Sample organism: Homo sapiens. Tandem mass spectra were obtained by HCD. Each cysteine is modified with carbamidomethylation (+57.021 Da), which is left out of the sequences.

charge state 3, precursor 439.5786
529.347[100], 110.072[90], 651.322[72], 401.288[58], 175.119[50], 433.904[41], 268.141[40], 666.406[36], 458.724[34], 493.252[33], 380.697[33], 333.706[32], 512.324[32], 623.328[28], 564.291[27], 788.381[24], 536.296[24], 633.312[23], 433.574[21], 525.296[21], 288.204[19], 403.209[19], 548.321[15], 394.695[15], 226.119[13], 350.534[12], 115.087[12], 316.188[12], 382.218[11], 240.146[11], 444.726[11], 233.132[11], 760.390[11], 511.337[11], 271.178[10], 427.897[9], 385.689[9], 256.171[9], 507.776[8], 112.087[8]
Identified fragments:
175.119  y1
288.204  y2
401.288  y3
529.347  y4
666.406  y5
333.706  y5++
525.296  y9++
350.534  y9+++
268.141  b2
493.252  b4
564.291  b5
651.322  b6
788.381  b7
394.695  b7++
458.724  b8++
271.178  y2-NH3
511.337  y4-H2O
512.324  y4-NH3
633.312  b6-H2O
385.689  b7-H2O++
240.146  a2
536.296  a5
623.328  a6
760.390  a7
433.574  precursor-H2O+++
433.904  precursor-NH3+++
226.119  internal-PQ
382.218  internal-RPQ
110.072  Imm-H
112.087  Imm-R-NH3
Assignment: (-17.03)-QRPQASHQLLR
Estimated confidence: near certain
Modified residues: cyclisation to pyroglutamate on the N-terminus
Molecular formula: C56H93N21O16
Theoretical neutral mass: 1315.7109 Da
Mass error: +2.3 ppm
Matched intensity: 87%
Bonds covered: 8 of 10